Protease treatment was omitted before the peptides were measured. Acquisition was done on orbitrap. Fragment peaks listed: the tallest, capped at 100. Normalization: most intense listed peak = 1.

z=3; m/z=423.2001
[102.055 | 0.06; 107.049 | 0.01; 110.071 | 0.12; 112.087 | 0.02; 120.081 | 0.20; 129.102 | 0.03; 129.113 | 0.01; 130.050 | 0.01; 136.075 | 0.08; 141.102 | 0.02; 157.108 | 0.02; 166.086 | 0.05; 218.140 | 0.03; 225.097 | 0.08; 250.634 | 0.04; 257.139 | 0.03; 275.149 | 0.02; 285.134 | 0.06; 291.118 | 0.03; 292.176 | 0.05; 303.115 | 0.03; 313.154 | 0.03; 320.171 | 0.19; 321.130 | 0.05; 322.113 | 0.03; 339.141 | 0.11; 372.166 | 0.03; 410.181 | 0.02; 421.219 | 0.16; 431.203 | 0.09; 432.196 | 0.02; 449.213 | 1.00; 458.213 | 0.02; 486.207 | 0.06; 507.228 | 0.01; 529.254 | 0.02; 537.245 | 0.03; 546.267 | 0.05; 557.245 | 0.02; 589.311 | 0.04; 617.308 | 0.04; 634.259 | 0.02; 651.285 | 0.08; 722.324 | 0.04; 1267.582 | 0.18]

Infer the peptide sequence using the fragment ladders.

Precursor (3+) at m/z 423.2001: neutral mass 1266.578 Da.

y-ion ladder, read starting at the C-terminus, from H2O plus a proton (19.018):
y1 166.086: +147.068 = F
y2 313.154: +147.068 = F
y4 537.245: +224.091 = possibly H + S
y5 651.285: +114.040 = N
y6 722.324: +71.039 = A
How far from the last y ion to MH+? 545.26 = residues left unassigned

We read the b series from the N-terminus, starting from a proton (1.007):
b2 320.171: +319.164 = possibly R + Y
b3 449.213: +129.042 = E
b4 546.267: +97.054 = P
b5 617.308: +71.041 = A

Combined: {319.164}EPAN{224.091}FF. These steps give only the mass of each gap.

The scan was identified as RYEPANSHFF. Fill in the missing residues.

The gap of 319.164 is RY, calculated 319.164.
The gap of 224.091 is SH, calculated 224.091.
Its calculated mass is 1266.578 Da, and the precursor gives 1266.578.

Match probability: 0.99
Matched peaks: 449.213 = b3, 120.081 = F immonium, 320.171 = b2, 1267.582 = parent, 421.219 = a3, 110.071 = H immonium, 339.141 = NSH internal, 431.203 = b3-H2O, 225.097 = SH internal, 136.075 = Y immonium, 651.285 = y5, 102.055 = E immonium, 285.134 = HF internal, 486.207 = NSHF internal, 321.130 = NSH-H2O internal, 166.086 = y1, 546.267 = b4, 292.176 = a2, 589.311 = a5, 617.308 = b5, 722.324 = y6, 372.166 = SHF internal, 257.139 = HF-CO internal, 537.245 = y4, 313.154 = y2, 112.087 = R-NH3 immonium, 634.259 = y5-NH3, 129.113 = a1, 507.228 = PANSH internal